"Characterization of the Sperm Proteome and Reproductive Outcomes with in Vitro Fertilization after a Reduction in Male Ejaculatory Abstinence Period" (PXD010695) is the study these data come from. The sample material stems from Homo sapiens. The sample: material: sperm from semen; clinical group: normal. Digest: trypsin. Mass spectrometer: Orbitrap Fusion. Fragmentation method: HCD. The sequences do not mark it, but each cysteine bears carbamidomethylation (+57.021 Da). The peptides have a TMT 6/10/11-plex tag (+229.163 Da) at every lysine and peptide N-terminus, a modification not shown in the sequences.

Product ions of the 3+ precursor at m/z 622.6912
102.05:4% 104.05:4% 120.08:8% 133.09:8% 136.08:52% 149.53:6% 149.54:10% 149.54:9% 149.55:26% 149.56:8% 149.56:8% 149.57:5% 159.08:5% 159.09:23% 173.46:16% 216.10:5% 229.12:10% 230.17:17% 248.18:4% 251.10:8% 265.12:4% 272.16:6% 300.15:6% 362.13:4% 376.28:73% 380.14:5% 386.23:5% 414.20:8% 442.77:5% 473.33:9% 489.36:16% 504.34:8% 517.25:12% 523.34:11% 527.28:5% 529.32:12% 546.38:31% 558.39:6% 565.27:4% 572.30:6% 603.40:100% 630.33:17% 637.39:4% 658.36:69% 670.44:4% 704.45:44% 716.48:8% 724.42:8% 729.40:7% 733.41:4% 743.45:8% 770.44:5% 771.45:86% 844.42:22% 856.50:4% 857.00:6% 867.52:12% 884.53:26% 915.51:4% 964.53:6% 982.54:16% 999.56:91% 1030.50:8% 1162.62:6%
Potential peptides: {"GLEELIDYTGGLK": "99%"}
Chemical formula: C79[13C]8H142N16[15N]2O26
Monoisotopic mass: 1865.0552 Da
Precursor mass error: -1.8 ppm
Share of listed intensity explained: 67%
Bonds covered: 10 of 12
Protein: E3 ubiquitin-protein transferase RMND5A (RMND5A, Q9H871)
Residues: 28-40
Organism: Homo sapiens
Neutral mass: 1865.052 Da
Interpreted peaks:
ion	m/z
y1	376.28
y2	489.36
y3	546.38
y4	603.40
y5	704.45
y6	867.52
y7	982.54
b3	529.32
b4	658.36
b5	771.45
b6	884.53
b7	999.56
b8	1162.62
y7-H2O	964.53
a5	743.45
int TG	159.08
int TGG	216.10
int ID	229.12
int YT	265.12
int DYT-H2O	362.13
int DYT	380.14
imm. E	102.05
imm. Y	136.08
whole tag	230.17